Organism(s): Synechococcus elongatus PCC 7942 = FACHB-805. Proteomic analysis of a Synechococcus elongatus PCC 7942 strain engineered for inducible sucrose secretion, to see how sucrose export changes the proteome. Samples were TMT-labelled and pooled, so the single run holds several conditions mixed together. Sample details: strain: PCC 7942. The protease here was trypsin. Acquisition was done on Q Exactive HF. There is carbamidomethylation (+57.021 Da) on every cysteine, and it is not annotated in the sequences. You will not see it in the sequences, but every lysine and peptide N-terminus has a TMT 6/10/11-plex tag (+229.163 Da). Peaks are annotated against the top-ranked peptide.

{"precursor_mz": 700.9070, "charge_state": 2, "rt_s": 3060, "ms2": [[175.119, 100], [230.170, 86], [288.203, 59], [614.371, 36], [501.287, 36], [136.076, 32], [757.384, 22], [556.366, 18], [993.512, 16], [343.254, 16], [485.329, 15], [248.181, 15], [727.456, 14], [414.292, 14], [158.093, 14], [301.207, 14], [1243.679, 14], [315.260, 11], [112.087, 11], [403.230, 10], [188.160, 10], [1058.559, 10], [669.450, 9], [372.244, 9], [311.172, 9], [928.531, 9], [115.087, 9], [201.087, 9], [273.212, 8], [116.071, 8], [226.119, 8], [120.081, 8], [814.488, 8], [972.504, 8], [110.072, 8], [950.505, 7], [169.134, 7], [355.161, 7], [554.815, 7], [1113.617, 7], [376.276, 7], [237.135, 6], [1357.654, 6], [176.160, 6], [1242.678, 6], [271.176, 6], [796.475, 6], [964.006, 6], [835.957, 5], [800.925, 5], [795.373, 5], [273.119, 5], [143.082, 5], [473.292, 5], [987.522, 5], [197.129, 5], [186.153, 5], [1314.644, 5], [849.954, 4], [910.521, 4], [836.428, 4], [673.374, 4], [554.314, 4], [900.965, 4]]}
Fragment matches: 175.119 (y1 +R), 288.203 (y2 +L), 403.230 (y3 +D), 987.522 (y9), 1058.559 (y10 +A), 343.254 (b1 +L), 414.292 (b2 +A), 485.329 (b3 +A), 556.366 (b4 +A), 669.450 (b5 +L), 1113.617 (b9), 158.093 (y1-NH3), 271.176 (y2-NH3), 315.260 (a1), 112.087 (R-NH3 immonium), 230.170 (intact tag)
Putative IDs: {"LAAALTNNDLR": "confident"}
Chemical formula: C57[13C]4H106N17[15N]O19
Precursor mass error: +0.6 ppm
Backbone bonds with an ion: 8 of 10
Organism: Synechococcus elongatus
Observed mass: 1399.799 Da
Stretches of unproven order: T6-N8
Probable second peptide in the scan: AAELLSNYPRPQEIDR [z=3] - 372.244 (b2), 501.287 (b3), 614.371 (b4), 727.456 (b5), 757.384 (y6), 814.488 (b6), 928.531 (b7)